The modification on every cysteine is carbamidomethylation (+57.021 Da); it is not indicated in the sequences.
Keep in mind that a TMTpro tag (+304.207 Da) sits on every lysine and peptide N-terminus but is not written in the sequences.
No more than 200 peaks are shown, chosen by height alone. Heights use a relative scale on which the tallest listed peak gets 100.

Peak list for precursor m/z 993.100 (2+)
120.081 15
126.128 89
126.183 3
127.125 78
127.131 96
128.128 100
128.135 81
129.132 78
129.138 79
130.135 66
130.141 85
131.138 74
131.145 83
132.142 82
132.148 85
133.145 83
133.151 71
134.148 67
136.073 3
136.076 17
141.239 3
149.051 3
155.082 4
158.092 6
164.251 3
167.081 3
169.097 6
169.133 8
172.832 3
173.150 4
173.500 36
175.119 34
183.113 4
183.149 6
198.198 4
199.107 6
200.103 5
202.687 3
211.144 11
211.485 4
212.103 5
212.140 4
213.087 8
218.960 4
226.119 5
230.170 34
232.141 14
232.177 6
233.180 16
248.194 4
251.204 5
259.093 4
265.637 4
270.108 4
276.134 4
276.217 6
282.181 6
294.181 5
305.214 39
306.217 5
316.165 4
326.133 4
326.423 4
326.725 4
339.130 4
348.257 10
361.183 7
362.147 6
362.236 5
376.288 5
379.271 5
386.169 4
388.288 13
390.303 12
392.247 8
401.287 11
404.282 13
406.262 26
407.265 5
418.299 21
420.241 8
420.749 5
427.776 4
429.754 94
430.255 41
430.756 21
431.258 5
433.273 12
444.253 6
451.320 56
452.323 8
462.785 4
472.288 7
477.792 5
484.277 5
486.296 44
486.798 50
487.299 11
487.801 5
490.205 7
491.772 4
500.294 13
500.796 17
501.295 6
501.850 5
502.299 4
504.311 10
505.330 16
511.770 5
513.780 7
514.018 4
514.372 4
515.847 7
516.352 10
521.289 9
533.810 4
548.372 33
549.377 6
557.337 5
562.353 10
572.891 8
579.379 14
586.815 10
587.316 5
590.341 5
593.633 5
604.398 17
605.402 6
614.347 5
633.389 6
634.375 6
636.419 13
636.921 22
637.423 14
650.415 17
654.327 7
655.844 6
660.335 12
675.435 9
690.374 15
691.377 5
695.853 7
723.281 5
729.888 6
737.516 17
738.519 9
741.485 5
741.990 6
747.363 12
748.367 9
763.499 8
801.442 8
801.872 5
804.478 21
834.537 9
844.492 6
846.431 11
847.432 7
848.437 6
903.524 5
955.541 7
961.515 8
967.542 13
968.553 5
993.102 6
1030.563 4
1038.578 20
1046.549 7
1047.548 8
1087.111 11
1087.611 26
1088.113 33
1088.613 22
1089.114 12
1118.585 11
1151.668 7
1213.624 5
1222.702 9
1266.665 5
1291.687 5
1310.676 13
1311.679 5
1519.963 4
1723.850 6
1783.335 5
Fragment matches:
451.320 y1
579.379 y2
650.415 y3
763.499 y4
834.537 y5
406.262 b1
505.330 b2
604.398 b3
675.435 b4
804.478 b5
967.542 b6
1038.578 b7
1151.668 b8
1222.702 b9
562.353 y2-17
633.389 y3-17
993.102 precursor^2+
136.076 imm. Y
305.214 whole tag
126.128 reporter
127.125 reporter
127.131 reporter
128.128 reporter
128.135 reporter
129.132 reporter
129.138 reporter
130.135 reporter
130.141 reporter
131.138 reporter
131.145 reporter
132.142 reporter
132.148 reporter
133.145 reporter
133.151 reporter
134.148 reporter
306.217 whole tag isotope
407.265 b1 isotope
452.323 y1 isotope
605.402 b3 isotope
968.553 b6 isotope
Candidates, best first:
- TVVAEYAIALAQK: 0.99
Modified residues: only the fixed ones | Molecular formula: C79[13C]14H155N17[15N]4O25 | Calculated monoisotopic mass: 1984.1854 Da | Explained intensity: 54% | Backbone bonds with an ion: 12 of 12 | Observed mass: 1984.185 Da

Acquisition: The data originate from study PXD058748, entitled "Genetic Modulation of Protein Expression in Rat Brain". The sample was obtained from Rattus norvegicus. Sample details: material: whole brain. The protease used was trypsin. Setup: Orbitrap Fusion, HCD.